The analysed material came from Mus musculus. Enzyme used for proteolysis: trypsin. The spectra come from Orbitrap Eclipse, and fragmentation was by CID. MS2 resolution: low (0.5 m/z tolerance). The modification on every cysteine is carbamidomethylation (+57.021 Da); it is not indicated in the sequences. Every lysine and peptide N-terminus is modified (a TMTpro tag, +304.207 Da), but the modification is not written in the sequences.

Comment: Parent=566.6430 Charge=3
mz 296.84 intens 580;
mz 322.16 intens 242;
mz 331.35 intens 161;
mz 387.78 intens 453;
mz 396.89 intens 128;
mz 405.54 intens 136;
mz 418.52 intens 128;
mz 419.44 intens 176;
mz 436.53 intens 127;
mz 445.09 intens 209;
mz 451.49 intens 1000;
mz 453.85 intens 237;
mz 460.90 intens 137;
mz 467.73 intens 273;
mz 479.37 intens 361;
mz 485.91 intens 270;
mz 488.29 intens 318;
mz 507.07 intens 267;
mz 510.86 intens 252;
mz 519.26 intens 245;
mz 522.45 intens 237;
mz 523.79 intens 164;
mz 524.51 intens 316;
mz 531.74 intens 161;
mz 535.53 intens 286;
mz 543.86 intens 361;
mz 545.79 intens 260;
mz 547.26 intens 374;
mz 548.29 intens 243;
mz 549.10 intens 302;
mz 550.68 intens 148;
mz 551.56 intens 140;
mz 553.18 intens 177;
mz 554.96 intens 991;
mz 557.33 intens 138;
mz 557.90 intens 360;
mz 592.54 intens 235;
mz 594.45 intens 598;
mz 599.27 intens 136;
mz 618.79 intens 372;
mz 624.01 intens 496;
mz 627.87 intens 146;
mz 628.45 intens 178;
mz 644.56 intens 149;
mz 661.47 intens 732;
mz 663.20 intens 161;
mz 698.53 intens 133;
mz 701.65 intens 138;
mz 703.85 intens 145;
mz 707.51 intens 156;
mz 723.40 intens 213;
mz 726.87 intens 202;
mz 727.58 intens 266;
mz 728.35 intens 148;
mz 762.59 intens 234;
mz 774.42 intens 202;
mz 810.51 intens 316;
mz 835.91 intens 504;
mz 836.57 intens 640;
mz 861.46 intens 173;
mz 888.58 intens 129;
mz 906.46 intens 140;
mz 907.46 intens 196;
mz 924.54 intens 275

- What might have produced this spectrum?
  AITALNSESNFAR (firm)

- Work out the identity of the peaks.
  445.09 [b6++] | 479.37 [b7-H2O++] | 488.29 [b7++] | 519.26 [y9++] | 543.86 [b8-H2O++] | 553.18 [b8++] | 554.96 [y10++] | 594.45 [y5] | 661.47 [b4] | 723.40 [y6] | 762.59 [b12++] | 810.51 [y7] | 888.58 [b6] | 924.54 [y8]

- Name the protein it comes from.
  Citrate synthase, mitochondrial (Cs, Q9CZU6), residues 171 to 183.

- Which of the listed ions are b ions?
  b4, b6, b7, b8 and b12.